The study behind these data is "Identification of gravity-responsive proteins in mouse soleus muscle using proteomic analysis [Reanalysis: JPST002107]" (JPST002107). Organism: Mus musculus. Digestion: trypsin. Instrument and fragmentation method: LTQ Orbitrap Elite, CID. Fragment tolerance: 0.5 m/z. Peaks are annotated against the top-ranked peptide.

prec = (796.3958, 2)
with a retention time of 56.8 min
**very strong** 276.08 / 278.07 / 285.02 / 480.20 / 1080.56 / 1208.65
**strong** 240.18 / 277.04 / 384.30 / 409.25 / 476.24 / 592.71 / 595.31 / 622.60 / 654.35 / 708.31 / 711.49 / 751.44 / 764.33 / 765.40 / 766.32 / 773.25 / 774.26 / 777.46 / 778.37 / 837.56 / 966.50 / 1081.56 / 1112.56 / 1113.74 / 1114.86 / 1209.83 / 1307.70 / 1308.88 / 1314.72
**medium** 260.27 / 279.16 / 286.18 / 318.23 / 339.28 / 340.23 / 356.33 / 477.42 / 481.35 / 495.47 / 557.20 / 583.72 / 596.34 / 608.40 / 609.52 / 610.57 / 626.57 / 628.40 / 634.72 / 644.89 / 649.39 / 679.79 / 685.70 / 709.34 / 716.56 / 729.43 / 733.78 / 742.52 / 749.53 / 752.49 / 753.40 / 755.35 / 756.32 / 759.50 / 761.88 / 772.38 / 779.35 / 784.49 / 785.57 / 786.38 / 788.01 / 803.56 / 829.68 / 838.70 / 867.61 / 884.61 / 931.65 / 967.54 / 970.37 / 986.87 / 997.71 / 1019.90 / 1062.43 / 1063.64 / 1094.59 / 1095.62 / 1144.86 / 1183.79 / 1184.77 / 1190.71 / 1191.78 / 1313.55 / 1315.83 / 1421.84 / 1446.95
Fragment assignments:
m/z 260.27: y2-H2O
m/z 278.07: y2
m/z 356.33: a3
m/z 384.30: b3
m/z 409.25: y3
m/z 480.20: y4
m/z 481.35: y4 iso1
m/z 495.47: b4-NH3
m/z 595.31: y5
m/z 596.34: y5 iso1
m/z 608.40: b5-H2O
m/z 626.57: b5
m/z 654.35: y11²⁺
m/z 708.31: y6
m/z 709.34: y6 iso1
m/z 711.49: y12²⁺
m/z 755.35: b6
m/z 837.56: y7
m/z 838.70: y7 iso1
m/z 867.61: b7-NH3
m/z 884.61: b7
m/z 966.50: y8
m/z 967.54: y8 iso1
m/z 997.71: b8
m/z 1062.43: y9-H2O
m/z 1080.56: y9
m/z 1081.56: y9 iso1
m/z 1094.59: b9-H2O
m/z 1095.62: b9-NH3
m/z 1112.56: b9
m/z 1113.74: b9 iso1
m/z 1183.79: b10
m/z 1190.71: y10-H2O
m/z 1191.78: y10-H2O iso1
m/z 1208.65: y10
m/z 1209.83: y10 iso1
m/z 1307.70: y11
m/z 1308.88: y11 iso1
m/z 1314.72: b11
m/z 1315.83: b11 iso1
m/z 1421.84: y12
Best candidate: [Carbamidomethyl]-LNVKNEELDAMMK [0.85]
Mods: carbamidomethylation on the N-terminus | Chemical formula: C66H114N18O23S2 | Monoisotopic mass: 1590.7746 Da | Error: +1.6 ppm | Share of listed intensity explained: 54% | Neutral mass: 1590.777 Da | Order not fixed by the main ion series: M12-K13